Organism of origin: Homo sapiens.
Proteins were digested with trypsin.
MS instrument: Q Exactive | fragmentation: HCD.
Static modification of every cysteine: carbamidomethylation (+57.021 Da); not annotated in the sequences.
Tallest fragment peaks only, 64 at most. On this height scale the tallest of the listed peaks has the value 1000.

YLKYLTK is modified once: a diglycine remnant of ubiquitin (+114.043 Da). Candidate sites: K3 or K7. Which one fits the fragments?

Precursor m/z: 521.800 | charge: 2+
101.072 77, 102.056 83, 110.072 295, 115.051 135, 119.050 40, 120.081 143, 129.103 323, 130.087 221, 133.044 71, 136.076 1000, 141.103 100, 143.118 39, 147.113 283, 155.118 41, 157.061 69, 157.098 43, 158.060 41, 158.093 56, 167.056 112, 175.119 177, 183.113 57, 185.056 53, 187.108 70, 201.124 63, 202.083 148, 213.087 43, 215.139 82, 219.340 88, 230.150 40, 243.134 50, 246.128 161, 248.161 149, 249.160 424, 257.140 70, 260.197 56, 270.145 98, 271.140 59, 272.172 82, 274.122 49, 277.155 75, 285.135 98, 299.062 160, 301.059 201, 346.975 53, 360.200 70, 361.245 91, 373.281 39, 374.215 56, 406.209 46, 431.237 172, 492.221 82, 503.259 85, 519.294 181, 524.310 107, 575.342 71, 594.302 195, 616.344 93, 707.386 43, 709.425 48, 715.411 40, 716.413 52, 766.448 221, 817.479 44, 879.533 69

The modification is assigned to K3: YLK[+114.0429]YLTK. Judged by y1+ at 147.113, y2+ at 248.161 and b3+ at 519.294, the fit is to K3 and not to K7.

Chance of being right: 99%
Interpreted peaks:
* 129.103 = y1-H2O+
* 130.087 = y1-NH3+
* 136.076 = imm(Y)
* 147.113 = y1+
* 230.150 = y2-H2O+
* 248.161 = y2+
* 249.160 = a2+
* 277.155 = b2+
* 361.245 = y3+
* 519.294 = b3+
* 524.310 = y4+
* 766.448 = y5+
* 879.533 = y6+